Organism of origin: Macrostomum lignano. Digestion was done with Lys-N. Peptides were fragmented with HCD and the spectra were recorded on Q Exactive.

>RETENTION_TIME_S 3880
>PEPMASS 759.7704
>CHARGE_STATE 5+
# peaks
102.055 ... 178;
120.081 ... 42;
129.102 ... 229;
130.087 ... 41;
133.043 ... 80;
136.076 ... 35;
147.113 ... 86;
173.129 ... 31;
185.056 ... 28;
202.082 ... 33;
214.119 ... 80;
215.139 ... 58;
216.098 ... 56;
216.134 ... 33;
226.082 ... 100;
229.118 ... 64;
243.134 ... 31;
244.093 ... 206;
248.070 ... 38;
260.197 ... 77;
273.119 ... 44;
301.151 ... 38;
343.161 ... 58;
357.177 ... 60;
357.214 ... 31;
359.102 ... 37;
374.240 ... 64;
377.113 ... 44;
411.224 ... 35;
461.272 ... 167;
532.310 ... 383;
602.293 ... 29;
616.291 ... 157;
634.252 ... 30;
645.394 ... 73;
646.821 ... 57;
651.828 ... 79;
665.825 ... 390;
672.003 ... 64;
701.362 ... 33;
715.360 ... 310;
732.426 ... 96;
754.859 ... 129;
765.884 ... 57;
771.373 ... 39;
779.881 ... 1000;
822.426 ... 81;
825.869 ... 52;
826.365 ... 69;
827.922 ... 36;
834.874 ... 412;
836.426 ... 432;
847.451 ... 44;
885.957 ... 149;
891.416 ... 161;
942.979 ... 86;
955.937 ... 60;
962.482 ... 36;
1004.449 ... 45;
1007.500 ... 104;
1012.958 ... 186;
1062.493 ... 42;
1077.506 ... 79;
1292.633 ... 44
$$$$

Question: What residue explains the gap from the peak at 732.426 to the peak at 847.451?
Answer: A residue mass of 115.027, that of aspartate (D), matches the observed gap of 115.025.

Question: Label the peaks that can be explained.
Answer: 147.11 is y1 +K; 260.20 is y2 +L; 374.24 is y3 +N; 461.27 is y4 +S; 532.31 is y5 +A; 645.39 is y6 +I; 732.43 is y7 +S; 847.45 is y8 +D; 962.48 is y9 +D; 1077.51 is y10 +D; 1292.63 is y12 +SK; 646.82 is y12++; 754.86 is y14++ +SE; 834.87 is y15++ +C(cam); 891.42 is y16++ +I; 955.94 is y17++ +E; 1012.96 is y18++ +N; 1062.49 is y19++ +V; 301.15 is b3 +KGD; 634.25 is b6 +MSD; 616.29 is b11++; 665.83 is b12++ +V; 715.36 is b13++ +V; 779.88 is b14++ +E; 836.43 is b15++ +I; 885.96 is b16++ +V; 942.98 is b17++ +N; 1007.50 is b18++ +E; 672.00 is b18+++; 129.10 is y1-H2O; 130.09 is y1-NH3; 357.21 is y3-NH3; 825.87 is y15-H2O++; 826.37 is y15-NH3++; 1004.45 is y18-NH3++; 771.37 is b14-NH3++; 202.08 is int(SN); 214.12 is int(VN); 215.14 is int(EL-CO); 216.10 is int(NE-CO); 216.13 is int(SK); 226.08 is int(NE-H2O); 229.12 is int(VE); 243.13 is int(EL); 244.09 is int(NE); 248.07 is int(C(cam)S); 273.12 is int(ASN); 343.16 is int(VNE); 357.18 is int(NEI); 359.10 is int(C(cam)SE-H2O); 377.11 is int(C(cam)SE); 102.06 is imm. E; 133.04 is imm. C(cam)

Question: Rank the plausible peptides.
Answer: KGDMSDELRQAVVEIVNEIC(cam)SESKDDDSIASNLK - almost certain, 99%

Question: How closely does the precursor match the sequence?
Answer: The m/z should be 759.7670 in theory, so the error is +4.5 ppm.

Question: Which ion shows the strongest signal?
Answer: For m/z 779.881, the assignment is b14++: the first 14 residues (KGDMSDELRQAVVE), charge 2+.

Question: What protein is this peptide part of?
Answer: Dynein light chain (A0A1I8FXY0), residues 76 to 109 (shared; other genes: 3).